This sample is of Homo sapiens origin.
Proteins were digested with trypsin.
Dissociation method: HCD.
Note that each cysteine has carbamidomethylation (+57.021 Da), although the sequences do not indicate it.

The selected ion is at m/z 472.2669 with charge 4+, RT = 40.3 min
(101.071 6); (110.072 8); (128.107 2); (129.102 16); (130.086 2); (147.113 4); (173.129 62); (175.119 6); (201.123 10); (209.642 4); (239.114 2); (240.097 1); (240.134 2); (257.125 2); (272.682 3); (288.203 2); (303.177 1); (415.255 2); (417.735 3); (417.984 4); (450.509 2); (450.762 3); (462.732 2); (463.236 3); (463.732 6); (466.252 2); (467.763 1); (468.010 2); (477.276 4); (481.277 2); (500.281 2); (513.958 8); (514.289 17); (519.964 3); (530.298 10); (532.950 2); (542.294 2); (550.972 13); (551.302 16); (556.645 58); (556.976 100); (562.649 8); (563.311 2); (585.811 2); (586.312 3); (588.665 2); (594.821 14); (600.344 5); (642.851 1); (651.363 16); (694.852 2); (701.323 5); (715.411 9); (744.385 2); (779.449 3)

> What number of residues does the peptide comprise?
It has 15 residues.

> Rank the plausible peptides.
SLQQKLETERELKQR [99%]

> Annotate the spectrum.
101.071 immonium Q, 173.129 a2, 175.119 y1, 201.123 b2, 272.682 y4^2, 303.177 y2, 415.255 y6^2, 450.509 y14^4, 450.762 y14^4 M+1, 467.763 p-18^4, 468.010 p-17^4, 477.276 y11^3, 519.964 y12^3, 530.298 y8^2, 562.649 y13^3, 585.811 y9-18^2, 586.312 y9-17^2, 594.821 y9^2, 600.344 y14^3, 642.851 y10-17^2, 651.363 y10^2, 715.411 y11^2